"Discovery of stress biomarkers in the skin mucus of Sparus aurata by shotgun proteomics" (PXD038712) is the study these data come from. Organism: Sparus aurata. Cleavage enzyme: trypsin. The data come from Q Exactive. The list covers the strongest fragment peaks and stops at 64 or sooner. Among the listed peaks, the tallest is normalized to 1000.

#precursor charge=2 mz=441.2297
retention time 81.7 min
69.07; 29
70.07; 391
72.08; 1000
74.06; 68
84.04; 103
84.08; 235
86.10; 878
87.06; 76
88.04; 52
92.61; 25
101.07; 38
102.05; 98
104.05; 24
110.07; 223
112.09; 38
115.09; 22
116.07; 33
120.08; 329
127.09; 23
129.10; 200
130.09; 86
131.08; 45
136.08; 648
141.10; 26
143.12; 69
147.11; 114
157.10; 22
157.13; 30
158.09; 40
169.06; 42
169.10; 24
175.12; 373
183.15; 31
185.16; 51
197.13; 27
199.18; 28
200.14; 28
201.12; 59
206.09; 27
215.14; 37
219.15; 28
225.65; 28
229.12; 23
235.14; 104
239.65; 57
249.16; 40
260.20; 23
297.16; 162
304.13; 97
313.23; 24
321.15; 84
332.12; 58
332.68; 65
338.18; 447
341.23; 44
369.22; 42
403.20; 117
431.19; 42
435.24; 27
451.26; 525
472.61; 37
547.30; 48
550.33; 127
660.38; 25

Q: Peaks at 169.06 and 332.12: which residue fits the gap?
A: The gap comes to 163.06. The residue that fits is tyrosine (Y), residue mass 163.06.

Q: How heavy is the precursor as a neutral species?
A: 880.445 Da, which is the difference m/z − 1.00728 multiplied by 2.

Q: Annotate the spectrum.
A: y1 175.12, y2 338.18, y3 451.26, y4 550.33, b2 169.06, b3 332.12, b4 431.19, y1-17 158.09, y2-17 321.15, a1 84.04, a3 304.13, a4 403.20, imm(V) 72.08, imm(L/I) 86.10, imm(Q) 101.07, imm(R-17) 112.09, imm(Y) 136.08

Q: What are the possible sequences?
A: (pyro)-QGYVIYR
Match probability: 0.99
Competing matches: none close

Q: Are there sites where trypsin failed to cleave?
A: The peptide contains none.

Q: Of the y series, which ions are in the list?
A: y1, y2, y3 and y4.